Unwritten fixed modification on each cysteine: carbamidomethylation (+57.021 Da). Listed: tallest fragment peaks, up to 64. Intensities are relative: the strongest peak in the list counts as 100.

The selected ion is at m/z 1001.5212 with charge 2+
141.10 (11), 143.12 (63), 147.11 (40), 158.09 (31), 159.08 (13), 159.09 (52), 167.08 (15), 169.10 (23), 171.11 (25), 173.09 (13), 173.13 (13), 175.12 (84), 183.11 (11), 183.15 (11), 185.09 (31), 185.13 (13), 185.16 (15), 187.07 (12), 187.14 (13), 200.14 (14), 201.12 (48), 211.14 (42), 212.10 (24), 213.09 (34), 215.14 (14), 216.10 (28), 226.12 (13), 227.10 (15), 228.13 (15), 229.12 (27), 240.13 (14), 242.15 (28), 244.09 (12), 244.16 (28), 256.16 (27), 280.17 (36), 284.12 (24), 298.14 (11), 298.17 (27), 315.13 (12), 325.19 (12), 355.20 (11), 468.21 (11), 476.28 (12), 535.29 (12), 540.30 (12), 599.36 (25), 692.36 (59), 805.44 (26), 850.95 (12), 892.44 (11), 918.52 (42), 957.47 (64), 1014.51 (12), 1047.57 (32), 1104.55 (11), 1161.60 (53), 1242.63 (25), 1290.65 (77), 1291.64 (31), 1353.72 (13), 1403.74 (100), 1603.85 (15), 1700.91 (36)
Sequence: ETAPSLLENELLSETSLR
ID confidence: very high, 99%
Modifications: none | Molecular formula: C85H144N22O33 | Calculated monoisotopic mass: 2001.0266 Da | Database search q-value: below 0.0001 | Protein match: THIF-type NAD/FAD binding fold domain-containing protein (PTTT1_LOCUS36280, A0A8J9SC52) | Location: 234-251 | Taxon: Phaeodactylum tricornutum | Order not fixed by the main ion series: E1-A3, S5-L6, S13-E14, T15-L17
Peak assignments: y1-17 (158.09); y1 (175.12); b2-18 (213.09); int PSL-18 (280.17); b3-18 (284.12); int PSL (298.17); b5-18 (468.21); y4 (476.28); int PSLLE (540.30); y6 (692.36); y7 (805.44); y15(2+) (850.95); y8 (918.52); y9 (1047.57); y10 (1161.60); y11 (1290.65); y12 (1403.74); y14 (1603.85); y15 (1700.91)

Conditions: The sample was obtained from Phaeodactylum tricornutum. Conditions of this sample: material: cells. Digestion was done with trypsin. Spectrometer: Q Exactive Plus.